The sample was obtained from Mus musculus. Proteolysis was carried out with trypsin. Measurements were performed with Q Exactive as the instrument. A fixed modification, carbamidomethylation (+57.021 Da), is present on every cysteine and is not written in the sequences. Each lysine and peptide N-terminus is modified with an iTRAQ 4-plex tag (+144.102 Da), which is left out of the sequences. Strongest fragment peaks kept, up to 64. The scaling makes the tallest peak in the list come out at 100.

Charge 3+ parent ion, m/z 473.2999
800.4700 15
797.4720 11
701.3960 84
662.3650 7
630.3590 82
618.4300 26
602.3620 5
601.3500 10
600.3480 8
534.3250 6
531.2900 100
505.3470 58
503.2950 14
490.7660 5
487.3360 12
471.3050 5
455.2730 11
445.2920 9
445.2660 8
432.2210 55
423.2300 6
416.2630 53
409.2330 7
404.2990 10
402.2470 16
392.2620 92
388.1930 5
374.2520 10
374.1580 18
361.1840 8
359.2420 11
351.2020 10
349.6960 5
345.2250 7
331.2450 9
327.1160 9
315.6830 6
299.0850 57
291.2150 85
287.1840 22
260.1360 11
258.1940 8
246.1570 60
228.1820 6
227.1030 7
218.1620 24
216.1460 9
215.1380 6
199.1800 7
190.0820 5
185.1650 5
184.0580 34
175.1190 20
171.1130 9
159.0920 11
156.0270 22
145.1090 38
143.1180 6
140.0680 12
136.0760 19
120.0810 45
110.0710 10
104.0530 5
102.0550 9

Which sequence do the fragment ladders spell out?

The precursor at m/z 473.2999 with charge 3+ has a neutral mass of 1416.878 Da.

The y series is read from the C-terminus and starts from water plus a proton (19.018):
y1 291.2150: +272.1972 = K(+144.10)
y2 392.2620: +101.0470 = T
y3 505.3470: +113.0850 = L/I
y4 618.4300: +113.0830 = L/I
Between the last y ion and the whole peptide (MH+): 799.46 = unidentified residues

b fragments, read from the N-terminus, starting with one proton (1.007):
b2 361.1840: +360.1767 = a gap consistent with D + T, or E + S, after taking off the terminal +144.10
b3 432.2210: +71.0370 = A
b4 531.2900: +99.0690 = V
b5 630.3590: +99.0690 = V
b6 701.3960: +71.0370 = A
b7 800.4700: +99.0740 = V

So far the sequence reads [360.1767]AVVAVLLTK, with masses in place of the unread parts. I and L are not distinguished.

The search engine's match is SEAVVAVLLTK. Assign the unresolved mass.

Gap 360.1767 -> (+144.10)-SE (360.177)
Whole peptide: calculated 1416.880 Da, measured 1416.878.

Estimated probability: 99%
Labelled peaks:
291.2150,y1
392.2620,y2
505.3470,y3
618.4300,y4
361.1840,b2
432.2210,b3
531.2900,b4
630.3590,b5
701.3960,b6
800.4700,b7
374.2520,y2-H2O
487.3360,y3-H2O
503.2950,a4
602.3620,a5
143.1180,internal-AV-CO
171.1130,internal-AV
215.1380,internal-LT
102.0550,imm E
145.1090,intact tag